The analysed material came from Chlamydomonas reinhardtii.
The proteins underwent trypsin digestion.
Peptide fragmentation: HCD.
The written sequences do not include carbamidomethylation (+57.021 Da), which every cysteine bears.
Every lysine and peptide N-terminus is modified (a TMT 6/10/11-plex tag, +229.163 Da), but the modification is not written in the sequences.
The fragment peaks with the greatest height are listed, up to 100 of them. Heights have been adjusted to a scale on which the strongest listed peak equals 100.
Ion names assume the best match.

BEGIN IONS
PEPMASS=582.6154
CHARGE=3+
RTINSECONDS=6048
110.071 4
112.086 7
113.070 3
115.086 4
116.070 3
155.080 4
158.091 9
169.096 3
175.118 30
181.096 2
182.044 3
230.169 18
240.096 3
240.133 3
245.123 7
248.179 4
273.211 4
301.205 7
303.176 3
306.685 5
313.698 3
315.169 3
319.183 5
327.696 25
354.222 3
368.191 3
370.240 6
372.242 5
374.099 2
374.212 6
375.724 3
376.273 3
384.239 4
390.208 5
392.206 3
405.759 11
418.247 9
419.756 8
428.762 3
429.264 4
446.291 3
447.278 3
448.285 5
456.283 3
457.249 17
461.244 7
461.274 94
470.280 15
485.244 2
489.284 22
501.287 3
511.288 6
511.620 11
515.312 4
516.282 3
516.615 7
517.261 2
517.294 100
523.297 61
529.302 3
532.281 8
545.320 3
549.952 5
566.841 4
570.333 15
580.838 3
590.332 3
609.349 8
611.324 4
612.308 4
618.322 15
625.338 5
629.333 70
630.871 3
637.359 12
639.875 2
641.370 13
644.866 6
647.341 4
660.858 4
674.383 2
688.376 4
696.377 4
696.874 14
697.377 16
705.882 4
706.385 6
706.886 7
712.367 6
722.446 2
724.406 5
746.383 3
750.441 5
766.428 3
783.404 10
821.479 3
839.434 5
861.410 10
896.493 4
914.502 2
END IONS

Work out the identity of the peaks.
mz,ion
629.333,y7
175.118,y1
327.696,b5-98^2
230.169,tag ion
783.404,y9-98
158.091,y1-17
532.281,y6
419.756,b7-98^2
112.086,R-17 immonium
245.123,y2-17
301.205,b1
461.244,y5
712.367,y8-98
549.952,precursor-98^3
372.242,b2
390.208,y4
611.324,y7-18
429.264,b3
273.211,a1
896.493,y10-98
384.239,b6-98^2
612.308,y7-17
392.206,y9-98^2
368.191,internal PAAGA
240.133,internal PAA
315.169,y7^2

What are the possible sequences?
1) AAGS[+79.9663]RLAT[+79.9663]PAAGASR, probability 0.99